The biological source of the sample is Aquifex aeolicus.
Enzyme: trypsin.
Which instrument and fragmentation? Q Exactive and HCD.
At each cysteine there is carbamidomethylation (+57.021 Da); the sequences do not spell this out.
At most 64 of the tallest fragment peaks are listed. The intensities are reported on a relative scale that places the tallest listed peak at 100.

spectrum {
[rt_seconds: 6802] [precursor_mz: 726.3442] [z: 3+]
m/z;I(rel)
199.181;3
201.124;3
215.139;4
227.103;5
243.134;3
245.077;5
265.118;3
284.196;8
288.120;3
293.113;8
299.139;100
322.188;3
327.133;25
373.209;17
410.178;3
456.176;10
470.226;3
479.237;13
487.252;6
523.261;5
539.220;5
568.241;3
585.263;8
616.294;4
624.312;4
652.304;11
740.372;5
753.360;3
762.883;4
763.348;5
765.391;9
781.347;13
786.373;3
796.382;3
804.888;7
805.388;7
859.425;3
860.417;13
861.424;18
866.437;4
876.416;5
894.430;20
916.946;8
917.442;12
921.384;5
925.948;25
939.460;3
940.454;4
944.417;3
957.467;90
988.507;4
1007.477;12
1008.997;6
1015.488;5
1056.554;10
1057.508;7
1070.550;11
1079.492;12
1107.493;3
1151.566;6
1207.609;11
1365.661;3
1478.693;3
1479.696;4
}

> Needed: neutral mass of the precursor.
2176.011 Da, which is the difference m/z − 1.00728 multiplied by 3.

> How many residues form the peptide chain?
Residue count: 18.

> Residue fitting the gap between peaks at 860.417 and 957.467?
A difference of 97.050 is observed; it matches proline (P), residue mass 97.053.

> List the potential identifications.
1. YYELENSAHLPPFENPEK: 0.99

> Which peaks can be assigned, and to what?
373.209 [y3], 487.252 [y4], 616.294 [y5], 763.348 [y6], 860.417 [y7], 957.467 [y8], 479.237 [y8^2+], 1070.550 [y9], 1207.609 [y10], 1365.661 [y12], 1479.696 [y13], 740.372 [y13^2+], 804.888 [y14^2+], 861.424 [y15^2+], 925.948 [y16^2+], 1007.477 [y17^2+], 327.133 [b2], 456.176 [b3], 470.226 [y4-17], 939.460 [y8-18], 940.454 [y8-17], 796.382 [y14-17^2+], 916.946 [y16-18^2+], 917.442 [y16-17^2+], 299.139 [a2], 215.139 [internal-EL-28], 227.103 [internal-PE], 243.134 [internal-EL], 265.118 [internal-YE-28], 293.113 [internal-YE], 322.188 [internal-AHL], 410.178 [internal-NSAH], 585.263 [internal-PPFEN], 805.388 [y14^2+ isotope]

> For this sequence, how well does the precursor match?
Using the theoretical m/z of 726.3444, one obtains an error of -0.2 ppm.

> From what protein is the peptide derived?
AB hydrolase-1 domain-containing protein (aq_327, O66664), residues 223 to 240.